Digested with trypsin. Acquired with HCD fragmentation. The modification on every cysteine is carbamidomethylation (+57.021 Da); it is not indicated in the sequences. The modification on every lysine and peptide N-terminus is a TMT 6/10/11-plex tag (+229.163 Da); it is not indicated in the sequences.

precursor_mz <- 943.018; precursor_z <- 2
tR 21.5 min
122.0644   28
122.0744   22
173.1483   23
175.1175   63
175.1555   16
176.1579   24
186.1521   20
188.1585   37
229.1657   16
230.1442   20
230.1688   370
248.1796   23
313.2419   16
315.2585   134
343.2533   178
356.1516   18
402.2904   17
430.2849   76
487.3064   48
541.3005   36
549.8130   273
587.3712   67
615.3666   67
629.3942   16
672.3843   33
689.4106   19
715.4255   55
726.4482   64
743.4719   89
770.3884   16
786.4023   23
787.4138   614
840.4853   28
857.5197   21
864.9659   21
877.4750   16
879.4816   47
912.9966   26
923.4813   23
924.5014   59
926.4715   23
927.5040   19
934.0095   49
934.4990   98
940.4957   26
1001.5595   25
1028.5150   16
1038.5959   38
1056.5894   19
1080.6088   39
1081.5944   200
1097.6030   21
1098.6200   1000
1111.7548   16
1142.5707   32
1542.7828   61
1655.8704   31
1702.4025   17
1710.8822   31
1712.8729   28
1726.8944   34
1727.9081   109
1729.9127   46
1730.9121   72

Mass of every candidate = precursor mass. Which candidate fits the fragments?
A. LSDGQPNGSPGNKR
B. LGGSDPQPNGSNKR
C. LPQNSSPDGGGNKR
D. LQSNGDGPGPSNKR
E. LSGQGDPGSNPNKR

LSGQGDPGSNPNKR, choice E. How many b and y ions match? 4 for A, 4 for B, 3 for C, 4 for D and 15 for E.

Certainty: almost certain, 99%
Fragment assignments: y1 (175.1175), whole tag (230.1688), a1 (315.2585), b1 (343.2533), a2 (402.2904), b2 (430.2849), b3 (487.3064), y8-NH3(2+) (541.3005), y8(2+) (549.8130), a4 (587.3712), b4 (615.3666), y3-NH3 (629.3942), b5 (672.3843), y4-NH3 (726.4482), y4 (743.4719), b6-NH3 (770.3884), b6 (787.4138), y5-NH3 (840.4853), y5 (857.5197), b8-H2O (923.4813), y6-NH3 (927.5040), precursor-H2O(2+) (934.0095), precursor-NH3(2+) (934.4990), y7 (1001.5595), b9 (1028.5150), y8-H2O (1080.6088), y8-NH3 (1081.5944), y8 (1098.6200), b10 (1142.5707), y13 (1542.7828)